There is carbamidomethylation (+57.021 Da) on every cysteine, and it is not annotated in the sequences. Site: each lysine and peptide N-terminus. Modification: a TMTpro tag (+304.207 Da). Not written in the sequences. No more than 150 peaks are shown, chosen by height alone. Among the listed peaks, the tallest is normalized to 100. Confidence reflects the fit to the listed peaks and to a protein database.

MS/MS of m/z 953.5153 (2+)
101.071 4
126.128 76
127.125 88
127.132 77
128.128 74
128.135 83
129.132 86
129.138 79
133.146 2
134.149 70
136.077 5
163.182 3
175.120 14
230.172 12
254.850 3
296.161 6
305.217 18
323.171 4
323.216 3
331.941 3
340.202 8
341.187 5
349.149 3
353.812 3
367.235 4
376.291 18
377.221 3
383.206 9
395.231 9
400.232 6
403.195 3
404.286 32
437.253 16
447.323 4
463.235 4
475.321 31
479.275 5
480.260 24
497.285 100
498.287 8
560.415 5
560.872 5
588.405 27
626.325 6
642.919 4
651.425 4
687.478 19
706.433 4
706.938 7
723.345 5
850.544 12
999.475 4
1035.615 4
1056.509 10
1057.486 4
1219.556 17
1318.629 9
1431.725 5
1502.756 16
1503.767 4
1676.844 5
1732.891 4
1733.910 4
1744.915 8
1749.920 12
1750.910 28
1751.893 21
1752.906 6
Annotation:
175.120  y1+
400.232  y4+
497.285  y5+
626.325  y6+
999.475  y9+
1056.509  y10+
1219.556  y11+
1318.629  y12+
1431.725  y13+
1502.756  y14+
404.286  b1+
475.321  b2+
588.405  b3+
687.478  b4+
850.544  b5+
1035.615  b7+
383.206  y4-NH3+
480.260  y5-NH3+
723.345  y7-NH3+
376.291  a1+
447.323  a2+
560.415  a3+
323.171  internal PPGA
101.071  immonium Q
136.077  immonium Y
305.217  cleaved tag
126.128  reporter
127.125  reporter
127.132  reporter
128.128  reporter
128.135  reporter
129.132  reporter
129.138  reporter
133.146  reporter
134.149  reporter
498.287  y5+ isotope
1503.767  y14+ isotope
Putative peptide: VALVYGQMNEPPGAR (0.99)
Elemental formula: C78[13C]7H137N21[15N]2O24S
Monoisotopic mass: 1905.0103 Da
Explained intensity: 84%
Bonds covered: 11 of 14
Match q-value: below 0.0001
From protein: ATP synthase F(1) complex catalytic subunit beta, mitochondrial (Atp5f1b, P56480)
Location: 265-279
Taxon: Mus musculus

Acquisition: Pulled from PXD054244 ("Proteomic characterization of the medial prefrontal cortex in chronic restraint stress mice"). The sample under study is from Mus musculus. Sample details: material: medial prefrontal cortex. Digestion of the proteins employed trypsin. MS instrument: Orbitrap Fusion Lumos.